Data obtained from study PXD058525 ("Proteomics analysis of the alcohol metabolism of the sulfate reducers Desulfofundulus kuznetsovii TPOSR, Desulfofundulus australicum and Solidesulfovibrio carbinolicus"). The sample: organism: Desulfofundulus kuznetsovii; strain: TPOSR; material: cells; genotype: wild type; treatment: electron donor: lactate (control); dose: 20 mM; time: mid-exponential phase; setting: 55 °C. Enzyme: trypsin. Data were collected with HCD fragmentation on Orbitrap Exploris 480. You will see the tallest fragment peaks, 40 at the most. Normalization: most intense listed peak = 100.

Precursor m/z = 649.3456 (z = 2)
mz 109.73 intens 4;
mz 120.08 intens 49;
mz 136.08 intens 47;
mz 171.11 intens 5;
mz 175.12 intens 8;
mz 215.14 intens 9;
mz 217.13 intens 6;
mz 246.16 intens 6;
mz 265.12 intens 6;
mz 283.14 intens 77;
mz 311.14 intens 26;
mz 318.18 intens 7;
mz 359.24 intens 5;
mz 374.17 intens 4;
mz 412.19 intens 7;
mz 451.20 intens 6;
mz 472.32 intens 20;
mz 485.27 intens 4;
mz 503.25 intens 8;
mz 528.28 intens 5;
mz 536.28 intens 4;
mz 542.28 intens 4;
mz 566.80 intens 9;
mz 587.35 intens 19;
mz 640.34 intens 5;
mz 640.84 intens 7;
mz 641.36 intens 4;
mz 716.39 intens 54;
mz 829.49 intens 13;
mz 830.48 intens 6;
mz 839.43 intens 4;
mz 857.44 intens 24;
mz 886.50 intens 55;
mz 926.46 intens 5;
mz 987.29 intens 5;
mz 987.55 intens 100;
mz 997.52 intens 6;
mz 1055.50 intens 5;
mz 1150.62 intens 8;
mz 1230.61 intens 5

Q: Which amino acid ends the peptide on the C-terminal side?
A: That is arginine (R).

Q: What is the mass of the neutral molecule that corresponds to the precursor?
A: 1296.677 Da. Working: subtract the proton mass 1.00728 from the m/z, then multiply by 2.

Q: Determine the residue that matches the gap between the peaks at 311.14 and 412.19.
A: The gap comes to 101.05. The residue that fits is threonine (T), residue mass 101.05.

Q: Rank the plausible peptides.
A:
1. FYTGIEDILAR, probability 0.99

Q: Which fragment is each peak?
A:
ion	m/z
y1	175.12
y2	246.16
y3	359.24
y4	472.32
y5	587.35
y6	716.39
y7	829.49
y8	886.50
y9	987.55
y10	1150.62
b2	311.14
b3	412.19
y9-H2O^2	485.27
y10-H2O^2	566.80
b4-H2O	451.20
a2	283.14
precursor-H2O^2	640.34
internal GI	171.11
internal YT	265.12
immonium F	120.08
immonium Y	136.08
precursor-H2O^2+i	640.84